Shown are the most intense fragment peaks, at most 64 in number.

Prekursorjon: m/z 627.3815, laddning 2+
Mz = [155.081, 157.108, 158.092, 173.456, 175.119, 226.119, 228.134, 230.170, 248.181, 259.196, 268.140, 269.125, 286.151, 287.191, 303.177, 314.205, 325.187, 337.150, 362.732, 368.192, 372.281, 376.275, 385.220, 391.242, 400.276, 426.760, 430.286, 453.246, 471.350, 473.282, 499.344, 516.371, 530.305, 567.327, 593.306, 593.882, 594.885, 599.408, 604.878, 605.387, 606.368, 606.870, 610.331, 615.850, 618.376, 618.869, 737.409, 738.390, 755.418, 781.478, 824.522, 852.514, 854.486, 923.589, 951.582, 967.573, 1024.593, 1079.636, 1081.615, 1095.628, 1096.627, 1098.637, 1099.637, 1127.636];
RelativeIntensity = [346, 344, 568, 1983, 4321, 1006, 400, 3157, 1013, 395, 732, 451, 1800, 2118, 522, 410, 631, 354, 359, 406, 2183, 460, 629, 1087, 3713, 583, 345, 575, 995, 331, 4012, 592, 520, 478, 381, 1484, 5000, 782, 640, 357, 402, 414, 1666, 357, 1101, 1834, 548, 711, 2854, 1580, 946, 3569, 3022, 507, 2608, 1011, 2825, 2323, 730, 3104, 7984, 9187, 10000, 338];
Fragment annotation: {"175.119": "y1", "303.177": "y2", "473.282": "y4", "530.305": "y5", "755.418": "y7", "854.486": "y8", "967.573": "y9", "287.191": "b1", "400.276": "b2", "499.344": "b3", "781.478": "b6", "852.514": "b7", "951.582": "b8", "1079.636": "b9", "157.108": "y1-H2O", "158.092": "y1-NH3", "286.151": "y2-NH3", "385.220": "y3-NH3", "610.331": "y6-NH3", "738.390": "y7-NH3", "259.196": "a1", "372.281": "a2", "471.350": "a3", "824.522": "a7", "923.589": "a8", "618.376": "prec-H2O^2+", "618.869": "prec-NH3^2+", "155.081": "PG internal", "226.119": "QP internal", "228.134": "VQ internal", "325.187": "VQP internal", "453.246": "PGAVQ internal", "230.170": "cleaved tag"}
Top hit: [TMT6plex]-GLVQPGAVQR
Confidence: 99%
Calculated monoisotopic mass: 1252.7455 Da | Error: +2.4 ppm | Source protein: Glutamine-rich protein 2 (QRICH2, Q9H0J4) | Species: Homo sapiens | Stretches of unproven order: Q4-P5

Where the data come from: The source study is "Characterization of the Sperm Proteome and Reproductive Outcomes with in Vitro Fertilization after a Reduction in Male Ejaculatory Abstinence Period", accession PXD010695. The sample derives from Homo sapiens. Recorded for this sample: material: sperm from semen; clinical group: normal. The sample was digested using trypsin. The spectra come from Orbitrap Fusion, and fragmentation was by HCD.